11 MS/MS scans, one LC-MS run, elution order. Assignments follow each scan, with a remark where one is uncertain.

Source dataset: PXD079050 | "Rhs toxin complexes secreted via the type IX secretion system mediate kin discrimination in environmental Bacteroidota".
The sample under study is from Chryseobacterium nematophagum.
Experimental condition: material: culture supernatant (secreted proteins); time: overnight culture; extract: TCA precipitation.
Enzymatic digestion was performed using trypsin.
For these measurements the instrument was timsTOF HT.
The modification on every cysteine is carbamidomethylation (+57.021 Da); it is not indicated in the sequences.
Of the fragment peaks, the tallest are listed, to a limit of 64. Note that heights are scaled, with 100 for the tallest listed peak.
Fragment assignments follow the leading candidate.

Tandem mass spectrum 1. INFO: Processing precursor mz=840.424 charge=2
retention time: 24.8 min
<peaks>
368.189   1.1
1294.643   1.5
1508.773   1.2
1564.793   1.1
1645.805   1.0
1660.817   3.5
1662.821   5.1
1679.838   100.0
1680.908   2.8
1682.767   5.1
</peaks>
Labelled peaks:
1294.643  y11
1508.773  y13 +TI
368.189  b4-H2O
1679.838  prec
Interpretation: NGTITDKQNIEAGYR
How sure: 0.60
Precursor neutral mass: 1678.833 Da

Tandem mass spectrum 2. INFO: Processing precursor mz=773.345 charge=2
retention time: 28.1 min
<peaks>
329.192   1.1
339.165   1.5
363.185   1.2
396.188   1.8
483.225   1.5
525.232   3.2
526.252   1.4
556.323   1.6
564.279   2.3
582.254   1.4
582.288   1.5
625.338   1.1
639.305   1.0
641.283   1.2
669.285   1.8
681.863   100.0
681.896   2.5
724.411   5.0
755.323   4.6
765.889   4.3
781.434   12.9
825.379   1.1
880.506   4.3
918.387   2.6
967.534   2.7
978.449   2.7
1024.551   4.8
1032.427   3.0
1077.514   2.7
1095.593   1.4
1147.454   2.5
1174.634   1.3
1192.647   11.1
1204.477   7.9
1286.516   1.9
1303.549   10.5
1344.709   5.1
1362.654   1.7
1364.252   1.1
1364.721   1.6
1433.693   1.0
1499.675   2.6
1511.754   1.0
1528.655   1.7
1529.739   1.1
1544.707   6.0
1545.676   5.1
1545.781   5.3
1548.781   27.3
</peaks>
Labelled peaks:
363.185  y3 +SEK
526.252  y4 +Y
641.283  y5 +D
755.323  y6 +N
918.387  y7 +Y
1032.427  y8 +N
1147.454  y9 +D
1204.477  y10 +G
1303.549  y11 +V
1286.516  y11-NH3
1545.676  prec
Interpretation: EIVGDNYNDYSEK
How sure: 0.90
Precursor neutral mass: 1544.675 Da | Order not shown by the fragments: E1-I2, S11-K13

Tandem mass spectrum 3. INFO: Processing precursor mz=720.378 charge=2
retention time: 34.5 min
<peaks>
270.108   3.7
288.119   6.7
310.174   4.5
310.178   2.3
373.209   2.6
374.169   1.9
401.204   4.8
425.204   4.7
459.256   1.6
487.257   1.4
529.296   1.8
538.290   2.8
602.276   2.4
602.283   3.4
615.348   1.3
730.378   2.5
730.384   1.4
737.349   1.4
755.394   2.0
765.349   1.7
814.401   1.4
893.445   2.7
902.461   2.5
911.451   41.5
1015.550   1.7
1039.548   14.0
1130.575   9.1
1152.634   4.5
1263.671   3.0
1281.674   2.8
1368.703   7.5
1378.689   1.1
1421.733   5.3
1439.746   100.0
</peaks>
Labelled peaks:
310.174  y2 +YK
425.204  y3 +D
538.290  y4 +I
814.401  y6 +EF
911.451  y7 +P
1039.548  y8 +K
1152.634  y9 +I
1281.674  y10 +E
1368.703  y11 +S
288.119  b3 +ASE
401.204  b4 +I
529.296  b5 +K
755.394  b7 +PE
902.461  b8 +F
1015.550  b9 +I
1130.575  b10 +D
893.445  y7-H2O
1263.671  y10-H2O
270.108  b3-H2O
373.209  a4
1439.746  prec
374.169  internal PEF
487.257  internal PEFI
602.283  internal PEFID
765.349  internal PEFIDY
Interpretation: ASEIKPEFIDYK
How sure: 0.99
Species: Chryseobacterium nematophagum | Precursor neutral mass: 1438.741 Da | Order not shown by the fragments: Y11-K12

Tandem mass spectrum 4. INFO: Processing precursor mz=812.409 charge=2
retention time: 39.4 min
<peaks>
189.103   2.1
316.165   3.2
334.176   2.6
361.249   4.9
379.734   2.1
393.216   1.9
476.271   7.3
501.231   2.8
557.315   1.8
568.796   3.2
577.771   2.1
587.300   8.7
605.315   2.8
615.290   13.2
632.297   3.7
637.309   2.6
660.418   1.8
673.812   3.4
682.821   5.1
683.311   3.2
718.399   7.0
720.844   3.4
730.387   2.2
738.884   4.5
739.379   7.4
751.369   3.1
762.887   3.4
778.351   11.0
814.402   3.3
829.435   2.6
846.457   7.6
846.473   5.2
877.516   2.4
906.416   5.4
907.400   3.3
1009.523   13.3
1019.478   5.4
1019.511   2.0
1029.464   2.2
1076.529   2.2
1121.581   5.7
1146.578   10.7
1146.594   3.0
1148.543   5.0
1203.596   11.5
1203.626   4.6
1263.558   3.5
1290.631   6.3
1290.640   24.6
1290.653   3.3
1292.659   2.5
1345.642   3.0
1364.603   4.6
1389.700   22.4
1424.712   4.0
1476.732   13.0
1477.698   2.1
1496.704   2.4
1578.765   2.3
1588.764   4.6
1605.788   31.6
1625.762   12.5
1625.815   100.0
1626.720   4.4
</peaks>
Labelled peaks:
476.271  y4
605.315  y5 +E
718.399  y6 +I
1476.732  y12
906.416  b7
1148.543  b9 +IE
1477.698  b12 +SLE
587.300  y5-H2O
Interpretation: FTYKHNDIESLEK
How sure: 0.90
Precursor neutral mass: 1622.803 Da | Order not shown by the fragments: T2-D7, S10-E12

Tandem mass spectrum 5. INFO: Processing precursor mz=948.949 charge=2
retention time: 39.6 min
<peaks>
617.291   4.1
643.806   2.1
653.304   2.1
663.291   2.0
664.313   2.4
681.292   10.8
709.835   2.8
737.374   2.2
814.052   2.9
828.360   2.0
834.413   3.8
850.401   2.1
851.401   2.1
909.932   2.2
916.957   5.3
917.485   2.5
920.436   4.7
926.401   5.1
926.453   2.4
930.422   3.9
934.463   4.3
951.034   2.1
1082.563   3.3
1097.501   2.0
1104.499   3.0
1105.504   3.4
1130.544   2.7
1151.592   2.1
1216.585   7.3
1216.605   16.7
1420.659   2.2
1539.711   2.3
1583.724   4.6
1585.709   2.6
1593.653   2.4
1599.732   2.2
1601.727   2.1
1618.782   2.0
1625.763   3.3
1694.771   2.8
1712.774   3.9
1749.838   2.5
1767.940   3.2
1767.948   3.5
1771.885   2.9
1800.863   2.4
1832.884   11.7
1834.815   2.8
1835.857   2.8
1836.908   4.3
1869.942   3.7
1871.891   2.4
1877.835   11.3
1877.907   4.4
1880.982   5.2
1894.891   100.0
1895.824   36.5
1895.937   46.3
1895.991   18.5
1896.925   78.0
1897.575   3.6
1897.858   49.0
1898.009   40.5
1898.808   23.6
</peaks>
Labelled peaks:
664.313  y6
834.413  y8 +GL
1216.605  y12
1420.659  y14 +GM(+15.99)
1583.724  y15 +Y
1712.774  y16 +E
681.292  b6
1694.771  y16-H2O
617.291  b6-CH4SO
663.291  b6-H2O
Interpretation: ALEYGM(+15.99)PPTSGLGIGM(+15.99)DR
How sure: 0.90
Species: Chryseobacterium nematophagum | Precursor neutral mass: 1895.883 Da | Order not shown by the fragments: A1-L2, G5-M6, P7-S10, G11-L12, G13-R18

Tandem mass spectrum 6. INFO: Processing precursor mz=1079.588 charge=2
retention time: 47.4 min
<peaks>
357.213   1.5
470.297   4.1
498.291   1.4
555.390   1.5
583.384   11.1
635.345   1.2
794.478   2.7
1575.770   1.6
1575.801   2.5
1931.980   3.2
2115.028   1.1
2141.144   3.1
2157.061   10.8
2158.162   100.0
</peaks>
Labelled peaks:
635.345  y5
1575.770  y13
1931.980  y16 +KDI
470.297  b4
583.384  b5 +I
794.478  b7 +PN
2158.162  prec
Interpretation: LIKDIPNPEFNEIYLSPR
How sure: 0.90
Precursor neutral mass: 2157.161 Da | Order not shown by the fragments: K3-D4, P6-N7, P8-I13, Y14-R18

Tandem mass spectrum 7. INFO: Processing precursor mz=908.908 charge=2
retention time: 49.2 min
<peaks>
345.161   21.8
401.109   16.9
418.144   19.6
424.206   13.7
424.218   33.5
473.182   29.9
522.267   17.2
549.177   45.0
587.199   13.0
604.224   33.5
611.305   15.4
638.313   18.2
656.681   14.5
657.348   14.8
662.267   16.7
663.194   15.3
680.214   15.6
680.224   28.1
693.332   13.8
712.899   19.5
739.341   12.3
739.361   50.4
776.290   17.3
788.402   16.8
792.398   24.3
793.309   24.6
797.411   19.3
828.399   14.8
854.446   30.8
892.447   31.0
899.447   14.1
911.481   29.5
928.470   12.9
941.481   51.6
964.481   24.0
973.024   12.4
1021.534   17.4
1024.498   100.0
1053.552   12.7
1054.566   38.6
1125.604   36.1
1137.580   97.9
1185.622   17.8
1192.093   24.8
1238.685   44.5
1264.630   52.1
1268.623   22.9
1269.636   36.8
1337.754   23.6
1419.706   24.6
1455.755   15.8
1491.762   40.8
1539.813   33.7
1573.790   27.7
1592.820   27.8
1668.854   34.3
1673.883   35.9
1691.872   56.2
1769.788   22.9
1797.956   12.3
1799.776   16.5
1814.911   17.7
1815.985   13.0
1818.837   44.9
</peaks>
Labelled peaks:
424.218  y3 +YNK
638.313  y5 +DV
739.361  y6 +T
1024.498  y9 +DGL
1137.580  y10 +L
1268.623  y11 +M
418.144  b4
549.177  b5 +M
680.224  b6 +M
793.309  b7 +L
892.447  y8-NH3
401.109  b4-NH3
663.194  b6-NH3
776.290  b7-NH3
Interpretation: MNDGMMLDGLTDVYNK
How sure: 0.90
Precursor neutral mass: 1815.801 Da | Order not shown by the fragments: M1-G4, D8-L10, D12-V13, Y14-K16

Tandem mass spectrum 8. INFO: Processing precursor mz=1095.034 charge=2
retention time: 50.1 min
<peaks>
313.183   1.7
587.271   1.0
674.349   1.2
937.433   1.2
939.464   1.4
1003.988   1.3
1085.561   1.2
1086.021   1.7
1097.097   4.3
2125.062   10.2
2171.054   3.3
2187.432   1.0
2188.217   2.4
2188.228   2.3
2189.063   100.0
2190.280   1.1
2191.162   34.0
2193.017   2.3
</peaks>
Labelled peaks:
939.464  y7
313.183  b3 +AIQ
674.349  b6 +LM(+15.99)T
1086.021  prec-H2O²⁺
2189.063  prec
Interpretation: AIQLM(+15.99)TEDGFKPFEDYIR
How sure: 0.60
Precursor neutral mass: 2188.053 Da

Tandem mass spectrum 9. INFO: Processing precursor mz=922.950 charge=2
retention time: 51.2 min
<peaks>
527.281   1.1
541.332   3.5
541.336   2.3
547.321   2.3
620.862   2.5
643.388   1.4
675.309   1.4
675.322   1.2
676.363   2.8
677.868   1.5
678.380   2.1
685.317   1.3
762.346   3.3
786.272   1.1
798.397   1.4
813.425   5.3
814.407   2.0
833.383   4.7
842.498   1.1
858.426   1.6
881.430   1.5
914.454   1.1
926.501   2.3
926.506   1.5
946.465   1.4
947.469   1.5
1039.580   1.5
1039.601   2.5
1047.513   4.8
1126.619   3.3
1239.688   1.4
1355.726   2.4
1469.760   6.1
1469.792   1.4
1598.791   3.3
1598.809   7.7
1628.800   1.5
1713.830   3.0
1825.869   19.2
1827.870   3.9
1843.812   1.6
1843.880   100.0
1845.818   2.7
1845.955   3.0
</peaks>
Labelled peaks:
675.309  y7
762.346  y8 +S
833.383  y9 +A
946.465  y10 +I
1047.513  y11 +T
685.317  b6
798.397  b7 +L
1598.791  y16-H2O
881.430  b8-H2O
914.454  prec-NH3²⁺
947.469  y10 isotope
Interpretation: DLNLDNLTIASPDMGGAK
How sure: 0.90
Species: Chryseobacterium nematophagum | Precursor neutral mass: 1843.885 Da | Order not shown by the fragments: D1-N6, P12-K18

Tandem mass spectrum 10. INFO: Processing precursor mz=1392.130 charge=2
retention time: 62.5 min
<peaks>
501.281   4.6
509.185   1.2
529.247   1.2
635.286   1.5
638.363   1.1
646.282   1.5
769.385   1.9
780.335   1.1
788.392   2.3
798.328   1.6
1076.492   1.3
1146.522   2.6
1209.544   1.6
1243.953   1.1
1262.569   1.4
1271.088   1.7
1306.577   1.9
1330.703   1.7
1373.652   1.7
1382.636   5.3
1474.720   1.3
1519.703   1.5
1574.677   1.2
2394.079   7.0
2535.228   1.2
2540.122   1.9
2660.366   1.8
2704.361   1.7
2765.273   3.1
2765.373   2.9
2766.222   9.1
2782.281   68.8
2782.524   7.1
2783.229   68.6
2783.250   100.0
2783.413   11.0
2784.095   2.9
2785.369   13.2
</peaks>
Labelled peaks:
638.363  y5
769.385  y6 +M
1209.544  y9 +NYY
2540.122  y20
635.286  b5
1574.677  b13
780.335  b6-H2O
2783.229  prec
Interpretation: QDFPFYGFTDEQVNYYMTNIYK
How sure: 0.60
Precursor neutral mass: 2782.245 Da

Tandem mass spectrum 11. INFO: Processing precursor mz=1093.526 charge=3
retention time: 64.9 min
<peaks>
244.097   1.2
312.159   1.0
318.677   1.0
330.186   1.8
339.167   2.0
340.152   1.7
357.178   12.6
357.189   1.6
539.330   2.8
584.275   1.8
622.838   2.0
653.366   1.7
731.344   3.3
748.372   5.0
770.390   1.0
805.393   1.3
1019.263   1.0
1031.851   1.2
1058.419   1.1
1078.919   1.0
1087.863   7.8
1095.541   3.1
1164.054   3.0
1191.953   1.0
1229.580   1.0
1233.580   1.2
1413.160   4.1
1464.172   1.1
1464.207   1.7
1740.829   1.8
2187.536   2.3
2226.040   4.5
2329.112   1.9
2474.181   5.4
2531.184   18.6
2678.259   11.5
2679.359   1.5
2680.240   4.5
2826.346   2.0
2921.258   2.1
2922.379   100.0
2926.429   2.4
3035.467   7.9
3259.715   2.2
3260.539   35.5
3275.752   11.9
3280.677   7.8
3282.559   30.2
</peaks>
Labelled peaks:
539.330  y5
653.366  y6 +N
622.838  y11²⁺
1740.829  y15
2226.040  y19
1164.054  y20²⁺ +T
2474.181  y21 +F
2531.184  y22 +G
2678.259  y23 +F
1413.160  y24²⁺ +F
2922.379  y25 +P
3035.467  y26 +I
244.097  b2 +QD
357.178  b3 +I
748.372  b6 +PFF
805.393  b7 +G
318.677  y6-NH3²⁺
339.167  b3-H2O
340.152  b3-NH3
584.275  b5-NH3
731.344  b6-NH3
1087.863  prec-NH3³⁺
Interpretation: QDIPFFGFTDEQISDYMSNVYKNPPLRG
How sure: 0.90
Species: Chryseobacterium nematophagum | Precursor neutral mass: 3277.556 Da | Order not shown by the fragments: Q1-D2, D10-I13, S14-M17, S18-K22, P24-G28